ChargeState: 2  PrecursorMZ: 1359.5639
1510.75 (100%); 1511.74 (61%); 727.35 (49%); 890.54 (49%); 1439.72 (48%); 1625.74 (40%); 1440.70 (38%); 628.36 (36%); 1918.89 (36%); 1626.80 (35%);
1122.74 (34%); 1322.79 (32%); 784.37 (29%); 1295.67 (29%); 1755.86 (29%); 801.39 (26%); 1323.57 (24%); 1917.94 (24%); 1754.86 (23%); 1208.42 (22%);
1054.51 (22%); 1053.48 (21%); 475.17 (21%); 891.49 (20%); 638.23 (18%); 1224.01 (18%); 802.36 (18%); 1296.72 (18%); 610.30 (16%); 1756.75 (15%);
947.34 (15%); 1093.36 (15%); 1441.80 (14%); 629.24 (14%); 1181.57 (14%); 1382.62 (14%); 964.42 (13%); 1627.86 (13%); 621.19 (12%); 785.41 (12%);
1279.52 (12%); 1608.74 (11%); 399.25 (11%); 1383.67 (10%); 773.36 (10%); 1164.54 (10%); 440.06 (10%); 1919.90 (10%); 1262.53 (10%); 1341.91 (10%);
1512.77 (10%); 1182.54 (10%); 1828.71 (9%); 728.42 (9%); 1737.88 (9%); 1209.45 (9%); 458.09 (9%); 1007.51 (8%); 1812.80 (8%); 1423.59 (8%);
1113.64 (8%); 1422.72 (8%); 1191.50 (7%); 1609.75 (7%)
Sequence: [Carbamidomethyl]-NTSDYYYEDAGSNQYYVTQHDK
How sure: tentative, 45%
Close rivals: NTSD[Carbamidomethyl]YYYEDAGSNQYYVTQHDK - doubtful, 25%
Neutral mass: 2717.113 Da
Peaks accounted for under the best match: 1510.75: y13, 1511.74: y13 M+1, 727.35: y6, 890.54: y7, 1439.72: y12, 1625.74: y14, 1440.70: y12 M+1, 628.36: y5, 1626.80: y14 M+1, 1122.74: y18²⁺, 784.37: b6-NH3, 1295.67: y10, 1755.86: y15 M+1, 801.39: b6, 1917.94: y16, 1754.86: y15, 1208.42: b9, 1053.48: y8, 475.17: b4, 891.49: y7 M+1, 638.23: b5, 802.36: b6 M+1, 1296.72: y10 M+1, 610.30: a5 or y5-H2O, 947.34: b7-NH3, 1093.36: b8, 629.24: y5 M+1, 1181.57: y9, 1382.62: y11, 964.42: b7, 621.19: b5-NH3, 785.41: b6-NH3 M+1, 1279.52: b10, 1608.74: y14-NH3, 399.25: y3, 1383.67: y11 M+1, 773.36: a6, 1164.54: y9-NH3, 1262.53: b10-NH3, 1182.54: y9 M+1, 1828.71: b15, 728.42: y6 M+1, 1737.88: y15-NH3, 1209.45: b9 M+1, 458.09: b4-NH3, 1423.59: b12, 1113.64: y18-H2O²⁺, 1422.72: y12-NH3, 1191.50: b9-NH3, 1609.75: y14-NH3 M+1

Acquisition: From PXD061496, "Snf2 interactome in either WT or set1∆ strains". The sample was prepared from Saccharomyces cerevisiae. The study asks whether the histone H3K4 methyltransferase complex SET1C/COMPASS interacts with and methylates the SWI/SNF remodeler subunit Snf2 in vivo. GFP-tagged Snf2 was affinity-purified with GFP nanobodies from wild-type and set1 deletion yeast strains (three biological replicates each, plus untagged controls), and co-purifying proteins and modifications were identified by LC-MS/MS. Digestion of the proteins employed trypsin. Run on Orbitrap Fusion. Fragment m/z values are accurate only to about 0.5.